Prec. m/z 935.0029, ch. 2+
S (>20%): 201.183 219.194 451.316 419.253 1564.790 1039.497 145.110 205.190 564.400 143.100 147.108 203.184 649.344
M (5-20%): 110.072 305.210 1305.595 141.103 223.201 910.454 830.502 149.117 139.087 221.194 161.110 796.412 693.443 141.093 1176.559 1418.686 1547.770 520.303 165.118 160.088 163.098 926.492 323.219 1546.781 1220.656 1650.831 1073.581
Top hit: [iTRAQ8plex]-NTEFNEHELK[iTRAQ8plex]
How sure: 0.99
Modified residues: an iTRAQ 8-plex tag on the N-terminus and an iTRAQ 8-plex tag on K10 | Chemical formula: C68[13C]14H129N21[15N]2O26 | Precursor error: +1.2 ppm | Explained intensity: 40% | Backbone bonds with an ion: 9 of 9 | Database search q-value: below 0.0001 | Precursor neutral mass: 1867.991 Da | Order taken from the database: none
Assignments: 110.072 is H immonium, 305.210 is intact tag, 419.253 is b1, 451.316 is y1, 520.303 is b2, 564.400 is y2, 649.344 is b3, 693.443 is y3, 796.412 is b4, 830.502 is y4, 910.454 is b5, 926.492 is p-NH3^2, 1039.497 is b6, 1073.581 is y6, 1176.559 is b7, 1220.656 is y7, 1305.595 is b8, 1418.686 is b9

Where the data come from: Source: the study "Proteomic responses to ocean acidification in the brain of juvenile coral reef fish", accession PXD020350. The sample was prepared from Acanthochromis polyacanthus. Proteins were subjected to digestion with trypsin. Acquired on Q Exactive HF.